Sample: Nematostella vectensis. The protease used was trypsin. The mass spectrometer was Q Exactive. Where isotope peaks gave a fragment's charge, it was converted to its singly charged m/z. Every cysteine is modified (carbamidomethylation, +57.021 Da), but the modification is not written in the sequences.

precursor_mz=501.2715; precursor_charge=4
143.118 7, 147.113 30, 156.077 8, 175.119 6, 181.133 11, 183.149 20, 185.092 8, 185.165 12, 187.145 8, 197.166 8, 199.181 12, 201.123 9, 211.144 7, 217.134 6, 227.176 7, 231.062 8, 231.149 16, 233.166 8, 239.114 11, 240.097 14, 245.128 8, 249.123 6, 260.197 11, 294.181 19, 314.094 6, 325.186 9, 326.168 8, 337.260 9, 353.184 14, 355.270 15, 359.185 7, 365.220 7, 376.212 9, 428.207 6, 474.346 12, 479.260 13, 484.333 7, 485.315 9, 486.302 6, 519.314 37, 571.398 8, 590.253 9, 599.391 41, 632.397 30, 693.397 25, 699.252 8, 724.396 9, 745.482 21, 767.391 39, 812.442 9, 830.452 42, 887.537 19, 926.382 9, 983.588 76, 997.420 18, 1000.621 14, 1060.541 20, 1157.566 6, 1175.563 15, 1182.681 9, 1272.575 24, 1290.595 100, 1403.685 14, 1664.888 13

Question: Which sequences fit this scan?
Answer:
  KLLFPIDDTEHTLNAFK, 99%

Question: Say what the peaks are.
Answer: 147.113 -> y1; 183.149 -> int PI-CO; 199.181 -> int LL-CO; 211.144 -> int PI; 217.134 -> int FP-CO; 227.176 -> int LL; 231.062 -> int DD; 239.114 -> int HT; 245.128 -> int FP; 294.181 -> y2; 326.168 -> int PID; 337.260 -> b3-H2O; 355.270 -> b3; 365.220 -> y3; 479.260 -> y4; 484.333 -> b4-H2O; 485.315 -> b4-NH3; 571.398 -> a5; 599.391 -> b5; 693.397 -> y6; 812.442 -> y7-H2O; 830.452 -> y7; 1060.541 -> y9; 1157.566 -> y10-H2O; 1175.563 -> y10; 1272.575 -> y11-H2O; 1290.595 -> y11; 1403.685 -> y12

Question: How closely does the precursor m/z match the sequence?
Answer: The m/z should be 501.2716 in theory, so the error is -0.1 ppm.

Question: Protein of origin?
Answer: UspA domain-containing protein (NEMVEDRAFT_v1g237410, A7SPH1), residues 6 to 22.